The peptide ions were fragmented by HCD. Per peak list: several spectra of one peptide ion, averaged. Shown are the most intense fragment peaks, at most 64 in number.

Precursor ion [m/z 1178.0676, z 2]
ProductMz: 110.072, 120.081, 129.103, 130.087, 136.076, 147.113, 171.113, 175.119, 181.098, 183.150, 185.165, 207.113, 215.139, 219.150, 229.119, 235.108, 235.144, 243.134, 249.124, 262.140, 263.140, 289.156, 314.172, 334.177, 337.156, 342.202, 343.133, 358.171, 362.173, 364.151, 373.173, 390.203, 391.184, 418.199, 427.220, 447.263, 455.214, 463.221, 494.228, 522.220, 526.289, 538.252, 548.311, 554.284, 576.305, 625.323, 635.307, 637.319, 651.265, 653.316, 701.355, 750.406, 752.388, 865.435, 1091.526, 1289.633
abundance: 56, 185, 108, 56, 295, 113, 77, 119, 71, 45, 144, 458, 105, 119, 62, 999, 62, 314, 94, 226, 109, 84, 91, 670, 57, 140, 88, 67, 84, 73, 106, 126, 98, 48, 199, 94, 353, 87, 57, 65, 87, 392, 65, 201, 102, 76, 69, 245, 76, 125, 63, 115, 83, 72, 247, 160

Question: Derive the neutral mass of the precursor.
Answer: Applying (m/z − 1.00728) × 2 yields 2354.121 Da.

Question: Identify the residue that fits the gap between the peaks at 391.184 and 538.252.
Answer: Taking the difference yields 147.068, in agreement with phenylalanine (F), residue mass 147.068.

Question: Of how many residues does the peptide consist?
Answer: It has 20 residues.

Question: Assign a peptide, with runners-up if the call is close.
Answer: AYVLEFVDEPTPEDIVFEDK
Posterior probability: 0.99

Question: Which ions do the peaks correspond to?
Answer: 147.113 y1, 262.140 y2, 391.184 y3, 538.252 y4, 637.319 y5, 750.406 y6, 865.435 y7, 1091.526 y9, 1289.633 y11, 235.108 b2, 334.177 b3, 447.263 b4, 576.305 b5, 129.103 y1-H2O, 130.087 y1-NH3, 373.173 y3-H2O, 207.113 a2, 548.311 a5, 215.139 internal LE-CO, 229.119 internal DI, 235.144 internal YV-CO, 243.134 internal LE, 263.140 internal YV, 342.202 internal VLE, 362.173 internal FVD, 390.203 internal LEF, 455.214 internal PEDI, 554.284 internal PEDIV, 653.316 internal PTPEDI, 701.355 internal PEDIVF, 120.081 immonium F, 136.076 immonium Y

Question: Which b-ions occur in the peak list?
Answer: b2, b3, b4 and b5.

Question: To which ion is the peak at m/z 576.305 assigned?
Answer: The peak at m/z 576.305 belongs to b5, i.e. the first 5 residues (AYVLE), charge 1+.

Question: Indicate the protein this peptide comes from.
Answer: Iron-binding protein IscA (iscA, P0AAC8), residues 39 to 58.